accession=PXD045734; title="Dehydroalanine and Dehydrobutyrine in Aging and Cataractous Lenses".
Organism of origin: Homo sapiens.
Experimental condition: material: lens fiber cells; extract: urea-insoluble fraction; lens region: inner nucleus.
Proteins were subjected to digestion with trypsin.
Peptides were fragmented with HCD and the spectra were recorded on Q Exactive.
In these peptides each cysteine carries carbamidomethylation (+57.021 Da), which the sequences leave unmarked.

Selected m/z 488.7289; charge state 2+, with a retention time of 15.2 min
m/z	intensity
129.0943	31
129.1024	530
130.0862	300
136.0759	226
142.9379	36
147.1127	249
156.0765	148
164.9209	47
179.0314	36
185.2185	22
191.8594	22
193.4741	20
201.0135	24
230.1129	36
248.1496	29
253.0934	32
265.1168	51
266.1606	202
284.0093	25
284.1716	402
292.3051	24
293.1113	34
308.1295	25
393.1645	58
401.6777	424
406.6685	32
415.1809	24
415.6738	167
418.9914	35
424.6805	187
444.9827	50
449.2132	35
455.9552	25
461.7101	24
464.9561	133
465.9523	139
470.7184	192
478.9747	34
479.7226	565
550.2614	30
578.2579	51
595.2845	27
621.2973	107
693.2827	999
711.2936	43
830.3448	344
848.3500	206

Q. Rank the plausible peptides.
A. {"YEREDHK": 0.95}

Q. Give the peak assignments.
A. 147.1127 (y1), 284.1716 (y2), 293.1113 (b2), 449.2132 (b3), 578.2579 (b4), 693.2827 (b5), 830.3448 (b6), 415.6738 (b6^2+), 129.1024 (y1-H2O), 130.0862 (y1-NH3), 266.1606 (y2-H2O), 406.6685 (b6-H2O^2+), 265.1168 (a2), 550.2614 (a4), 479.7226 (parent-H2O^2+), 253.0934 (int. DH), 136.0759 (Y immonium)

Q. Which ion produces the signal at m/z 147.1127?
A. m/z 147.1127 = y1; the last residue (K), charge 1+.

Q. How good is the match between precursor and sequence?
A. Calculated m/z: 488.7278; error: +2.3 ppm.

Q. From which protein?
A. Gamma-crystallin C (CRYGC, P07315), residues 93 to 99.